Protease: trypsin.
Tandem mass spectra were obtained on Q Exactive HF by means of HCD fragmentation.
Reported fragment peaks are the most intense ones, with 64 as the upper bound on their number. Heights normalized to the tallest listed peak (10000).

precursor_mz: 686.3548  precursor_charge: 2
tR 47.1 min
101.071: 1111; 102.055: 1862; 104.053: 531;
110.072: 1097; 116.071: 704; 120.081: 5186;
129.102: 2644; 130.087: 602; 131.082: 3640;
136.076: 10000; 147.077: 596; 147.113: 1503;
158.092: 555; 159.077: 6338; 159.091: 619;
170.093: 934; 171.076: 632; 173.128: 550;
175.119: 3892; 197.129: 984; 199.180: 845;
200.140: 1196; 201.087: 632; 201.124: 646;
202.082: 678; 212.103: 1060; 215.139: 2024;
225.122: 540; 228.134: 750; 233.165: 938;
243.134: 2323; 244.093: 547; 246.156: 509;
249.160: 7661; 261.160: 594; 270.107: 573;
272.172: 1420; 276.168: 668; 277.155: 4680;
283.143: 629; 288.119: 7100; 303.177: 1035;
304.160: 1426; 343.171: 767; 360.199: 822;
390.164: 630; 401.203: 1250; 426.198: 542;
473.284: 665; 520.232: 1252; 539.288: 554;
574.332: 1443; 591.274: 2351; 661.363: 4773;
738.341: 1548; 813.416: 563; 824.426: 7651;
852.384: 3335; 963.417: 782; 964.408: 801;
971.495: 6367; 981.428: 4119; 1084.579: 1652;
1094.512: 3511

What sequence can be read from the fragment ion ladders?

The precursor is at m/z 686.3548, its charge is 2+, and its neutral mass is 1370.695 Da.

Stepping through the y ions from the C-terminus, beginning from water plus a proton (19.018):
y1 175.119: +156.101 = R
y2 246.156: +71.037 = A
y3 360.199: +114.043 = N
y4 473.284: +113.085 = L/I
y5 574.332: +101.048 = T
y6 661.363: +87.031 = S
y7 824.426: +163.063 = Y
y8 971.495: +147.069 = F
y9 1084.579: +113.084 = L/I
How far from the last y ion to MH+? 287.12 = a gap that fits M + R, or T + W (order open)

b ladder from the N-terminus, baseline proton = 1.007:
b2 159.077: +158.070 = a gap that fits A + S, or G + T (order open)
b3 288.119: +129.042 = E
b4 401.203: +113.084 = L/I

These singly charged ions give only part of the sequence: {158.070}ELFYSTLNAR. I and L are not distinguished.

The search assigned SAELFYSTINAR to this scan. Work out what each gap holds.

158.070 Da is SA, whose residues add up to 158.069.
Total: 1370.683 Da calculated, 1370.695 Da from the precursor.

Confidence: 99%
Interpreted peaks: 102.055 [imm E], 120.081 [imm F], 131.082 [a2+], 136.076 [imm Y], 158.092 [y1-NH3+], 159.077 [b2+], 175.119 [y1+], 197.129 [internal TI-H2O], 200.140 [internal IN-CO], 201.087 [internal AE], 215.139 [internal TI], 225.122 [internal EL-H2O], 228.134 [internal IN], 233.165 [internal LF-CO], 243.134 [internal EL], 246.156 [y2+], 261.160 [internal LF], 270.107 [b3-H2O+], 288.119 [b3+], 343.171 [y3-NH3+], 360.199 [y3+], 401.203 [b4+], 473.284 [y4+], 574.332 [y5+], 661.363 [y6+], 824.426 [y7+], 971.495 [y8+], 1084.579 [y9+]